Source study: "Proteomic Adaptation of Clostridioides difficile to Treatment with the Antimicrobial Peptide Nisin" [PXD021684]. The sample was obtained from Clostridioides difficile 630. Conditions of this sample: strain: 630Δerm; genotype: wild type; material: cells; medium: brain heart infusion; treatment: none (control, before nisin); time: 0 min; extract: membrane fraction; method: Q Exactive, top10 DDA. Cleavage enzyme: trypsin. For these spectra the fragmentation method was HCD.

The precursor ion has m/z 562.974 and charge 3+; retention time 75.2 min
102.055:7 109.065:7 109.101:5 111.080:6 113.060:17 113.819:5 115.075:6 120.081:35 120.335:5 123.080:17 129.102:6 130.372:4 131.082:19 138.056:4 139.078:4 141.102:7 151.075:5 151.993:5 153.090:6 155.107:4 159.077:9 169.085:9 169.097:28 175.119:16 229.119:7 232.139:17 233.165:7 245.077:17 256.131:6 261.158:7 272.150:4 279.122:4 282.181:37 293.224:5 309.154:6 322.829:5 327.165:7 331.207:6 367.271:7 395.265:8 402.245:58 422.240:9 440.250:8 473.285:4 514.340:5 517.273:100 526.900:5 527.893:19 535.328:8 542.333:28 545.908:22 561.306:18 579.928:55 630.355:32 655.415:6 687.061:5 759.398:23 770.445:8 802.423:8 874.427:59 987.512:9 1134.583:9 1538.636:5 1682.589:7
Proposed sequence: SAPAIIFIDEIDAVGR
Estimated probability: 0.99
Intensity explained: 66% | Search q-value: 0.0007 | Protein: ATP-dependent zinc metalloprotease FtsH (ftsH2, Q181G0) | Position in protein: 262-277
Annotated peaks:
y1: 175.119
y2: 232.139
y3: 331.207
y4: 402.245
y5: 517.273
y6: 630.355
y7: 759.398
y8: 874.427
y9: 987.512
y10: 1134.583
b2: 159.077
b3: 256.131
b4: 327.165
b5: 440.250
b4-H2O: 309.154
b5-H2O: 422.240
b6-H2O: 535.328
a2: 131.082
internal AP-CO: 141.102
internal AP: 169.097
internal ID: 229.119
internal IF-CO: 233.165
internal DE: 245.077
internal IF: 261.158
internal PAI: 282.181
internal PAII: 395.265
internal PAIIF: 542.333
internal PAIIFI: 655.415
imm. E: 102.055
imm. F: 120.081